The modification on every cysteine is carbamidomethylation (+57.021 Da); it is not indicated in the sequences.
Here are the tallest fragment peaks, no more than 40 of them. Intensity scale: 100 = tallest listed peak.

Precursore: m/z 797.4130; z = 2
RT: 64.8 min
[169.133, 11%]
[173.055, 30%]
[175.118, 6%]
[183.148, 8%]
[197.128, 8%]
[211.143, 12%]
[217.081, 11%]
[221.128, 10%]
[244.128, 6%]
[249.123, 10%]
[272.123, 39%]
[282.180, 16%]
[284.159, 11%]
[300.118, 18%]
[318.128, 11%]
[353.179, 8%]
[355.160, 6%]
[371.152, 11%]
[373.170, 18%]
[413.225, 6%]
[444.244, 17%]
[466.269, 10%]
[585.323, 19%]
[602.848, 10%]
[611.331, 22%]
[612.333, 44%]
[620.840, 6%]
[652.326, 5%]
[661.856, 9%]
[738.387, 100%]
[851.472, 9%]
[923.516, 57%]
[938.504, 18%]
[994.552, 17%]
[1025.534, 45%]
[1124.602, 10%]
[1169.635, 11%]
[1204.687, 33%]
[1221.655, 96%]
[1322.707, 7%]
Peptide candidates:
- [+43.0058]-EVTPVSSIPVETHR	0.99
Monoisotopic mass: 1592.8158 Da | Explained intensity: 60% | From protein: Endoplasmic reticulum transmembrane helix translocase (ATP13A1, Q9HD20) | Order not shown by the fragments: P9-E11, T12-H13
Fragment matches: y1 at 175.118, y3 at 413.225, y6 at 738.387, y7 at 851.472, y8 at 938.504, y9 at 1025.534, y10 at 1124.602, y11 at 1221.655, y11(2+) at 611.331, y12 at 1322.707, y12(2+) at 661.856, b1 at 173.055, b2 at 272.123, b3 at 373.170, b3-H2O at 355.160, a2 at 244.128, int. PV-CO at 169.133, int. IP-CO at 183.148, int. PV at 197.128, int. IP at 211.143, int. PVS at 284.159
Further peaks fit a co-eluting peptide: SETAPLAPTIPAPAEK, charge 2, m/z 796.93; its peaks: b2 at 217.081, b3 at 318.128, y4 at 444.244, y6 at 612.333, y9 at 923.516, y10 at 994.552, y12 at 1204.687

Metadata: Material from Homo sapiens was analysed. Proteins were subjected to digestion with trypsin. The peptide ions were fragmented by HCD.